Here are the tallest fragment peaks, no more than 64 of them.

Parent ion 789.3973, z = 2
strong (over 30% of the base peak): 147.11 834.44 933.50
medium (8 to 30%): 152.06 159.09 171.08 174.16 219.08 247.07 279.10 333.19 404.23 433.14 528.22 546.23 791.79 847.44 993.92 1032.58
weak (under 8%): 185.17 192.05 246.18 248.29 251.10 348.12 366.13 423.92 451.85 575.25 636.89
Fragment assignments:
834.44 → y7
933.50 → y8
147.11 → y1
433.14 → b4
1032.58 → y9
219.08 → a2
546.23 → b5
247.07 → b2
528.22 → b5-H2O
Suggested sequence: N(deam)MADIVVPQEYGIK
Estimated confidence: 90%
Not ruled out: nothing close
PTMs: deamidation on N1 | Molecular formula: C70H112N16O23S | Calculated monoisotopic mass: 1576.7807 Da | Intensity explained: 49% | Bond coverage: 6 of 13 | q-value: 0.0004 | Protein's organism: Caenorhabditis elegans

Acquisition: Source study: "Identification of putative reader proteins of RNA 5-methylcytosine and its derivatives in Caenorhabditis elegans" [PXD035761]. Species of origin: Caenorhabditis elegans. Experimental condition: material: whole worm lysate, RNA bait pulldown; time: gravid adult; medium: NGM plates with E. coli HB101. For digestion, trypsin was used. Data acquired on Q Exactive. The peak lists were processed by MaxQuant, which moves fragments of known charge to their 1+ m/z.